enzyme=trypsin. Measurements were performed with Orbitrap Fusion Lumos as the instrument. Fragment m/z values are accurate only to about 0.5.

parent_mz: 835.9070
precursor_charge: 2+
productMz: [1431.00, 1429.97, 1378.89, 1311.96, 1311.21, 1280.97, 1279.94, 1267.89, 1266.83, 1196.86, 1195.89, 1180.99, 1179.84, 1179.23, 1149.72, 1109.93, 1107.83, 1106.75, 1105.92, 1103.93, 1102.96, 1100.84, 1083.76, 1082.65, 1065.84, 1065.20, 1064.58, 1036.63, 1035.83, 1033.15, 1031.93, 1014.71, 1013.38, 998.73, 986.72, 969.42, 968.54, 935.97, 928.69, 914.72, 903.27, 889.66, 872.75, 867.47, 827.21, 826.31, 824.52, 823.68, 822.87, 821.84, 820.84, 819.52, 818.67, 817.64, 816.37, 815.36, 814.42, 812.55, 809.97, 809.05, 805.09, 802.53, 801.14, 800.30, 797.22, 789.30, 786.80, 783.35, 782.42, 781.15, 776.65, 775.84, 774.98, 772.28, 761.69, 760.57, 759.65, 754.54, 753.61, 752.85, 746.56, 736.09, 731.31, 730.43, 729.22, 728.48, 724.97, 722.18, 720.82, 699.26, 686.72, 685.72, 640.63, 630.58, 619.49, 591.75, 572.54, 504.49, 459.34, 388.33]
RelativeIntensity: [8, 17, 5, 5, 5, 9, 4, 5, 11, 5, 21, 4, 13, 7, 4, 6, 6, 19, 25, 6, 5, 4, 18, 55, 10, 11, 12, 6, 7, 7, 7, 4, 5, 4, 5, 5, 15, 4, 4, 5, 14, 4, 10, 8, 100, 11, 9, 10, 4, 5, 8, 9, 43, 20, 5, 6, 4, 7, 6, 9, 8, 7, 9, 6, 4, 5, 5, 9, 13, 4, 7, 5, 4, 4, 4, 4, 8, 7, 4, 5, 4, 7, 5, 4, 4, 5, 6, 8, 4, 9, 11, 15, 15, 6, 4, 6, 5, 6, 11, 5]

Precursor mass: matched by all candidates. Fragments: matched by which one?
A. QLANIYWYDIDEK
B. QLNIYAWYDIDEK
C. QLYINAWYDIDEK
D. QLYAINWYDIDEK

D, i.e. QLYAINWYDIDEK.

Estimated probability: 99%
Fragment ions:
ion	m/z
y4+	504.49
y5+	619.49
y6+	782.42
y7+	968.54
y8+	1082.65
y9+	1195.89
y10+	1266.83
y11+	1429.97
b7+	889.66
b10+	1280.97
y8-H2O+	1064.58
b3-NH3+	388.33
b4-NH3+	459.34
b5-NH3+	572.54
b7-NH3+	872.75
b9-H2O+	1149.72
b11-NH3+	1378.89
precursor-H2O++	827.21
y7+ iso1	969.42
y8+ iso1	1083.76
y9+ iso1	1196.86
y10+ iso1	1267.89
y11+ iso1	1431.00